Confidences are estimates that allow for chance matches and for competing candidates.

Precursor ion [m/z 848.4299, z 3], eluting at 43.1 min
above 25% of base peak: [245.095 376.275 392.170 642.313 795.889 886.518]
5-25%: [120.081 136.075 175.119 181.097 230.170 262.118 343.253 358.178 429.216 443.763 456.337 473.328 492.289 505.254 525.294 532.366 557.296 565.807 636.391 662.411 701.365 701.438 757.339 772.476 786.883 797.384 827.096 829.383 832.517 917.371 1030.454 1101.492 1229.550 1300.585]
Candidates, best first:
  (tmt)-IITGSANPM(ox)LAQAIC(cam)DHLGC(cam)R	high
PTMs: a TMT 6/10/11-plex tag on the N-terminus, oxidation on M9, carbamidomethylation on C15 and carbamidomethylation on C20; Chemical formula: C103[13C]4H180N31[15N]O33S3; Calculated mass: 2542.2657 Da; Intensity explained: 66%; Cleavages seen: 15 of 20; Protein: Ribose-phosphate pyrophosphokinase (prs, A0A6P1ZM53)
Fragment annotation:
* 886.52 = b(7)
* 245.10 = PM(ox) internal
* 642.31 = y(5)
* 392.17 = y(3)
* 917.37 = y(7)
* 230.17 = whole tag
* 1101.49 = y(9)
* 772.48 = b(6)
* 1229.55 = y(10)
* 1030.45 = y(8)
* 1300.59 = y(11)
* 827.10 = precursor-CH4SO+++
* 343.25 = b(1)
* 358.18 = PM(ox)L internal
* 701.44 = b(5)
* 829.38 = y(14)++
* 456.34 = b(2)
* 175.12 = y(1)
* 797.38 = y(14)-CH4SO++
* 505.25 = y(4)
* 757.34 = y(6)
* 429.22 = PM(ox)LA internal

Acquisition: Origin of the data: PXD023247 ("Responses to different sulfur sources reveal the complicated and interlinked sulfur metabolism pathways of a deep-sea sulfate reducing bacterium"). Sample species: Oceanidesulfovibrio marinus. Conditions of this sample: run type: fraction series; strain: CS1; material: cells. Cleavage enzyme: trypsin. These are HCD spectra acquired on Q Exactive Plus.